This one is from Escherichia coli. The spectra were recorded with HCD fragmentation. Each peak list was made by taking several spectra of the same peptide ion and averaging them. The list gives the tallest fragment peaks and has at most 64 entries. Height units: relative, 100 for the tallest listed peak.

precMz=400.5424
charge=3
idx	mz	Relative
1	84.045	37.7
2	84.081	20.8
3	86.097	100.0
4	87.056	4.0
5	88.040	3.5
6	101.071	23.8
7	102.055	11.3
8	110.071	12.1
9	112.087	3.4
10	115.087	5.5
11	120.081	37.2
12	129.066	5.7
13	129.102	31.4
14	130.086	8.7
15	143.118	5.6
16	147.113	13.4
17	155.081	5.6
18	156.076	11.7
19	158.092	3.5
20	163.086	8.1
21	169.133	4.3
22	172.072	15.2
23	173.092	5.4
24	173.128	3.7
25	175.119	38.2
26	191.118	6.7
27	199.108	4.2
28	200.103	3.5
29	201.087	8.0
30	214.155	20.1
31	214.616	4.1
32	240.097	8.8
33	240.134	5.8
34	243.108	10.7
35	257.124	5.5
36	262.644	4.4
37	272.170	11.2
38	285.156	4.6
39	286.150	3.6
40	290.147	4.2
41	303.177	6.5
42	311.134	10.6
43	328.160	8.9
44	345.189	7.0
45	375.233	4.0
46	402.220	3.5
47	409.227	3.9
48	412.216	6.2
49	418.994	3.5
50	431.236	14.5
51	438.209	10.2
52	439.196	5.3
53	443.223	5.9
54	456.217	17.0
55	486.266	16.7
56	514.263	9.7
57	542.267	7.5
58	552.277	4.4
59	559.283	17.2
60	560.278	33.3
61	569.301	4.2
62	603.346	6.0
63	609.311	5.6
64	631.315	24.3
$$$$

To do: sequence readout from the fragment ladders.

The precursor ion (m/z 400.5424, charge 3+) has a neutral mass of 1198.605 Da.

y ladder, read from the C-terminal end, beginning with water plus a proton (19.018):
y1 175.119: +156.101 = R
y2 303.177: +128.058 = Q
y3 431.236: +128.059 = Q
y4 560.278: +129.042 = E
y5 631.315: +71.037 = A
Delta mass, final y ion to intact peptide (MH+): 568.30 = a stretch of undetermined residues

Start at 1.007 (a proton) and follow the b series from the N-terminus:
b2 200.103: +199.096 = possibly A + Q
b3 328.160: +128.057 = Q
b4 456.217: +128.057 = Q
b5 569.301: +113.084 = L/I

From these steps alone: {199.096}QQLAEQQR. L = Leu or Ile.

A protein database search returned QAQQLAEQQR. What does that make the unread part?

199.096 Da is QA, whose residues add up to 199.096.
The peptide's calculated mass is 1198.605 Da.

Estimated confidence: 0.99
Ion assignments: [(84.05, "immonium E-H2O"), (86.10, "immonium L/I"), (101.07, "a1"), (102.06, "immonium E"), (112.09, "immonium R-NH3"), (158.09, "y1-NH3"), (173.09, "int(AE-CO)"), (175.12, "y1"), (200.10, "b2"), (201.09, "int(AE)"), (257.12, "int(QQ)"), (286.15, "y2-NH3"), (303.18, "y2"), (311.13, "b3-NH3"), (328.16, "b3"), (431.24, "y3"), (438.21, "b4-H2O"), (439.20, "b4-NH3"), (456.22, "b4"), (542.27, "y4-H2O"), (552.28, "b5-NH3"), (560.28, "y4"), (569.30, "b5"), (631.32, "y5")]